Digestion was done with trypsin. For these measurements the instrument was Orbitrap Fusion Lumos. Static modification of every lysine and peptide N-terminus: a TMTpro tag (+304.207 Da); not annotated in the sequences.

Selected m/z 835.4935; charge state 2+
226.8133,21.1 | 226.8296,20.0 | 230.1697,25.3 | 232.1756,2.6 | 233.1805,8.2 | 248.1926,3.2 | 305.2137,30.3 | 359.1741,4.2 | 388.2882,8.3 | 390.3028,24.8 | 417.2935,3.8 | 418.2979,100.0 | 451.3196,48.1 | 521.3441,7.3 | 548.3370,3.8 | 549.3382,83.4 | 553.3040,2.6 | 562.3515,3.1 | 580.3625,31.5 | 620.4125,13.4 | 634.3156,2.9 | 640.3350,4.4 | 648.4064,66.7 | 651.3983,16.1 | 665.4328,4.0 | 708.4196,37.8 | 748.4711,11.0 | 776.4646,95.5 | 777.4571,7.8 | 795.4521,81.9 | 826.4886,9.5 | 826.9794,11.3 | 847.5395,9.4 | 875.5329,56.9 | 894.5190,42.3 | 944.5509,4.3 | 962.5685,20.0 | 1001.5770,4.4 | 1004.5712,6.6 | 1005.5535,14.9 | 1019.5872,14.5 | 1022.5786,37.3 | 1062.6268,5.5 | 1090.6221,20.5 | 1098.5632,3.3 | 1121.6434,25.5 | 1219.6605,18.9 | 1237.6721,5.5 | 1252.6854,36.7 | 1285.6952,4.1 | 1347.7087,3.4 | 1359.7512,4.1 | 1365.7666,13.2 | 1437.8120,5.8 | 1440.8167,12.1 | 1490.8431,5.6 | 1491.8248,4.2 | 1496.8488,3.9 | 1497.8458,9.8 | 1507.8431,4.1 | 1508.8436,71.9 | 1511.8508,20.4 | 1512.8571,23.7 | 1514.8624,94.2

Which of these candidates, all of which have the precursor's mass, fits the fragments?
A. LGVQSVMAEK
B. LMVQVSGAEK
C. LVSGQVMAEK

Which one? B, LMVQVSGAEK.

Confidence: 99%
Explained peaks:
ion	m/z
b1	418.2979
b4	776.4646
b2	549.3382
y5	795.4521
b3	648.4064
b5	875.5329
y1	451.3196
y6	894.5190
y4	708.4196
y7	1022.5786
y9	1252.6854
y2	580.3625
tag ion	305.2137
y8	1121.6434
a1	390.3028
b8	1090.6221
b6	962.5685
b9	1219.6605
y3	651.3983
y7-NH3	1005.5535
b7	1019.5872
a3	620.4125
precursor-NH3++	826.9794
a4	748.4711
precursor-H2O++	826.4886
a5	847.5395
a2	521.3441
y7-H2O	1004.5712
a8	1062.6268
b7-H2O	1001.5770
b6-H2O	944.5509
int MVQ	359.1741
y2-H2O	562.3515